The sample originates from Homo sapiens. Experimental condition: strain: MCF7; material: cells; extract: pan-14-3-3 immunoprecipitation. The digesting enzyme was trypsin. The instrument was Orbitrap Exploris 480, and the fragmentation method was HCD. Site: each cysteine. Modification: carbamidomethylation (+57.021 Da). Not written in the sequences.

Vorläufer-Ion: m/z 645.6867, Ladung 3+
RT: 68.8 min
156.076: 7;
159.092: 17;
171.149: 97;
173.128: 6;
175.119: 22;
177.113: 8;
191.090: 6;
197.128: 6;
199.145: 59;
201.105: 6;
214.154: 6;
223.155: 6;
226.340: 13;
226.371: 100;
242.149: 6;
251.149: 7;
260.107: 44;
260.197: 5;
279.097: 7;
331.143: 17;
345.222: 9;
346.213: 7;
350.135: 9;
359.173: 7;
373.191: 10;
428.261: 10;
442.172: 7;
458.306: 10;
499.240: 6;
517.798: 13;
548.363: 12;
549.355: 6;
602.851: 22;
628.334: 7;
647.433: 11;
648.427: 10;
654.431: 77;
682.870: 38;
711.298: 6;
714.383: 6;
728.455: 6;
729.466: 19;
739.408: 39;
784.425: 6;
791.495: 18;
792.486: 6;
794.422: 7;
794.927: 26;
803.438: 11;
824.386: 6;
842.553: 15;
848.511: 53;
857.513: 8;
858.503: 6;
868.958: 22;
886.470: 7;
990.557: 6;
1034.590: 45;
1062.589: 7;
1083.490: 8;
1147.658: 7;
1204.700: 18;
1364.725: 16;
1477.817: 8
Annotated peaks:
- y1, 175.119
- y3, 345.222
- y4, 458.306
- y6, 654.431
- y7, 791.495
- y8, 848.511
- y9, 1034.590
- y9 2+, 517.798
- y11, 1204.700
- y11 2+, 602.851
- y12, 1364.725
- y12 2+, 682.870
- y13, 1477.817
- y13 2+, 739.408
- y14 2+, 803.438
- y15 2+, 868.958
- b2, 199.145
- y14-NH3 2+, 794.927
- a2, 171.149
- int(PV), 197.128
- int(QL-CO), 214.154
- int(QL), 242.149
- int(MQ), 260.107
- int(LCG), 331.143
- int(VMQ), 359.173
- int(MQL), 373.191
- W immonium, 159.092
Putative peptide: VVMQLCGLWGHPVLAVR - confident
Elemental formula: C88H143N25O20S2
Calculated monoisotopic mass: 1934.0383 Da
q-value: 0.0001
Residues the ladder does not order: G7-L8, P12-V13, A15-V16